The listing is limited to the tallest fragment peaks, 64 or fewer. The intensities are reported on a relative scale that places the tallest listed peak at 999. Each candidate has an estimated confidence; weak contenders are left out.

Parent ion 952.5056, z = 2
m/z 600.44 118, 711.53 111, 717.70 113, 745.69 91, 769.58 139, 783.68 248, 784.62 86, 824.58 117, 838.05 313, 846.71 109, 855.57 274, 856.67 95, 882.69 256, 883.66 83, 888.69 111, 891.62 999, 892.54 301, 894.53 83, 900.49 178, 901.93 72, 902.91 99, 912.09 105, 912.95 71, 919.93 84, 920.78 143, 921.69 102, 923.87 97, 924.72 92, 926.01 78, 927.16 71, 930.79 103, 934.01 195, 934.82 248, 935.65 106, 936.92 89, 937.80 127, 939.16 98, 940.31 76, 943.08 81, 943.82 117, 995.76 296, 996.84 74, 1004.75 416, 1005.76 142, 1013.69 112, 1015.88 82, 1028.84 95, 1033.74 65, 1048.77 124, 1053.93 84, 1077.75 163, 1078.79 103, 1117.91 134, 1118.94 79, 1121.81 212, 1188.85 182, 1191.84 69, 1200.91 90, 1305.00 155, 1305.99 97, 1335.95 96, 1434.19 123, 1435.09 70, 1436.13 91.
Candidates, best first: {"AGTPELFAILPGHPDNVR": "high, 90%"}
Elemental formula: C86H134N24O25; Precursor error: +0.8 ppm; Intensity explained: 46%; Backbone bonds with an ion: 8 of 17; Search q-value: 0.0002; Precursor neutral mass: 1902.997 Da
Assigned peaks: y8 at 891.62; y9 at 1004.75; y15(2+) at 838.05; y8 M+1 at 892.54; b10-18 at 995.76; b9-18 at 882.69; y11 at 1188.85; b13 at 1305.00; y9 M+1 at 1005.76; b8-18 at 769.58; y10 at 1117.91; y5 at 600.44; precursor-18(2+) at 943.82; b10 at 1013.69; y16(2+) at 888.69; b13 M+1 at 1305.99; y12 at 1335.95; b9-18 M+1 at 883.66; y10 M+1 at 1118.94; b10-18 M+1 at 996.84

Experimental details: The sample analysed here came from Selaginella moellendorffii. The sample was digested using trypsin. The mass spectrometer used for acquisition was Orbitrap Fusion Lumos. The fragment scans are low resolution (about ±0.5 m/z).